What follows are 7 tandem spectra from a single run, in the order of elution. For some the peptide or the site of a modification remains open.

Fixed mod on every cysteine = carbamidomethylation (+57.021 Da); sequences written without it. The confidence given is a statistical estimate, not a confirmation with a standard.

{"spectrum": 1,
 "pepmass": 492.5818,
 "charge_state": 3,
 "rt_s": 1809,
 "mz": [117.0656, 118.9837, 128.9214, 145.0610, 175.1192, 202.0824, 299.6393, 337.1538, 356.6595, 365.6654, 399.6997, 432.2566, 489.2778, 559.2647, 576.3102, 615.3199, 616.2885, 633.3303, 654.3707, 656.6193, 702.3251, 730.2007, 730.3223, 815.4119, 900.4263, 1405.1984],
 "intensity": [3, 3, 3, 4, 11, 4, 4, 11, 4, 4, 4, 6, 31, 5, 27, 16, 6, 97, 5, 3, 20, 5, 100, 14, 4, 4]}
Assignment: unassigned

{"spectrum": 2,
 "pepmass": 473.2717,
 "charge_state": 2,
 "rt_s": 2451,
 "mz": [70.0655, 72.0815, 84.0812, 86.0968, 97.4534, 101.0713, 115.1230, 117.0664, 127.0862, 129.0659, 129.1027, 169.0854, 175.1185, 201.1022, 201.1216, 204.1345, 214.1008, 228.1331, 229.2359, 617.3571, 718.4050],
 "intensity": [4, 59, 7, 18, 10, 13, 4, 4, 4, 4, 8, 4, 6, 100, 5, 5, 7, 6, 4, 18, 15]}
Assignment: GAVTGLTAAGK, probability 0.85
Precursor error: -0.3 ppm | Cleavages seen: 4 of 10 | Residues whose order the peaks leave open: G1-A2, G5-A9, G10-K11
Peak annotations:
V immonium: 72.08
L/I immonium: 86.10
y7: 617.36
y8: 718.41
a2: 101.07
y1-H2O: 129.10
K-NH3 immonium: 84.08
b3: 228.13
int(VT): 201.12
y2: 204.13
b2: 129.07

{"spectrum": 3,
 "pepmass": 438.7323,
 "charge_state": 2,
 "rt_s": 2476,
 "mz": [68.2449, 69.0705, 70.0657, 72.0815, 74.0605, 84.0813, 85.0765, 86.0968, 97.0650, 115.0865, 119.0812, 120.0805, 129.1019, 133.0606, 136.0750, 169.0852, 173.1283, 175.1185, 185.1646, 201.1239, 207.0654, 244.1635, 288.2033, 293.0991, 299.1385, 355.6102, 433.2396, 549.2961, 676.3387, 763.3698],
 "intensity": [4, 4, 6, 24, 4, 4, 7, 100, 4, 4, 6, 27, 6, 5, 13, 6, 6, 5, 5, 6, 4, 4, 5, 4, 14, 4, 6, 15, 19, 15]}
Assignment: LSWSDIR, probability 0.30 / LSVWSER, probability 0.20
Peak annotations for the leading candidate:
L/I immonium: 86.10
y5: 676.34
y6: 763.37
b2: 201.12
a2: 173.13
y1: 175.12
y2: 288.20

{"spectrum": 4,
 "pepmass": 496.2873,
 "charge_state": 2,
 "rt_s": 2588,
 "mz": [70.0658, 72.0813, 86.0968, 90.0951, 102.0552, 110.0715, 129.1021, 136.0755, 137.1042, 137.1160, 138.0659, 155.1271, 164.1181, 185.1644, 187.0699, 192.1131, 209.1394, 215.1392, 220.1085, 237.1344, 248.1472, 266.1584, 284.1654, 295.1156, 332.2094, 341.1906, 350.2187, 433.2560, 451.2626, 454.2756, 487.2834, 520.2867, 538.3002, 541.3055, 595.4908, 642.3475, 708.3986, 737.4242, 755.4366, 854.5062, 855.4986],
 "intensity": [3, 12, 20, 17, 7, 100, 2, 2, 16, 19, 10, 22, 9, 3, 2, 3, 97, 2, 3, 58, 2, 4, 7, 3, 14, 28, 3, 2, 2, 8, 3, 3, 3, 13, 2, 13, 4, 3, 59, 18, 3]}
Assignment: not identified

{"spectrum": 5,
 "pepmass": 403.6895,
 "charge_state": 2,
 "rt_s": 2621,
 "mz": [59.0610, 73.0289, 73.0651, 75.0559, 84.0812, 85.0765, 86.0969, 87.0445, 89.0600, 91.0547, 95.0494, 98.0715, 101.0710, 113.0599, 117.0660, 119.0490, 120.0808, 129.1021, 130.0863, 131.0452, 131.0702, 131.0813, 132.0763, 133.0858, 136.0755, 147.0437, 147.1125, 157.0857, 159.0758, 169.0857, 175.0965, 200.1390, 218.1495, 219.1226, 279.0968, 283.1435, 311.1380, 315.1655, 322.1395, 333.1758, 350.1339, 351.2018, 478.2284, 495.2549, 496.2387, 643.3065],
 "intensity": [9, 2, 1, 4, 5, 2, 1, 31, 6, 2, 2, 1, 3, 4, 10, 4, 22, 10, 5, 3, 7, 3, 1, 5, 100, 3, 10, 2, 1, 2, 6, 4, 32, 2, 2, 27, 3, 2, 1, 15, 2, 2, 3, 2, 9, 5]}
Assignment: unidentified

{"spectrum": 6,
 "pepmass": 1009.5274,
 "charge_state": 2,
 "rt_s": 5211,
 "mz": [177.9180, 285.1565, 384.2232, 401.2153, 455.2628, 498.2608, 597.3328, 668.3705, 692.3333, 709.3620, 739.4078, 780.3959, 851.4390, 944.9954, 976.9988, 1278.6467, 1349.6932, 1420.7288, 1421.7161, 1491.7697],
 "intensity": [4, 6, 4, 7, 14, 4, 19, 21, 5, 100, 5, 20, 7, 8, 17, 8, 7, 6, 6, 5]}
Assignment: not identified

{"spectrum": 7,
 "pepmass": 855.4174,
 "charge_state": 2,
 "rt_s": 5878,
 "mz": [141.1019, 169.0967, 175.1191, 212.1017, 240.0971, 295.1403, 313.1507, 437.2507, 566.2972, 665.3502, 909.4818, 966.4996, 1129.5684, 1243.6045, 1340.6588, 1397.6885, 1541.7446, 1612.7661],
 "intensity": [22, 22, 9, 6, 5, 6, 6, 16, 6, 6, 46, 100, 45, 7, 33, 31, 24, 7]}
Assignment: unknown

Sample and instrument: Sample origin: Chlamydomonas reinhardtii. The sample: material: soluble secretome of mating gametes; extract: SDS-PAGE gel slice, tryptic digest. Peptides were produced with trypsin as the protease. Measured on Orbitrap Fusion.